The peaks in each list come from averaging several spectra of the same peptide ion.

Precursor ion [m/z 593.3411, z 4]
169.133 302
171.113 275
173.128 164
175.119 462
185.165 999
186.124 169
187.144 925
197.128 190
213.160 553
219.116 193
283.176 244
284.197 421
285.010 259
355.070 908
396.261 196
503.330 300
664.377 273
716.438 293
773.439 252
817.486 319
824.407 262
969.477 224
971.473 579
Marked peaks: 175.119 y1; 503.330 y4; 716.438 y6; 817.486 y7; 213.160 b2; 284.197 b3; 185.165 a2; 283.176 internal-PGK; 396.261 internal-PGKL
Sequence: VIAVPGKLTLMSDDLTNVTVKR
Probability: 90%
Modifications: none | Molecular formula: C104H184N28O32S | Explained intensity: 43% | Taxon: Escherichia coli

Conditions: The biological material was derived from Escherichia coli. Peptides were fragmented with HCD.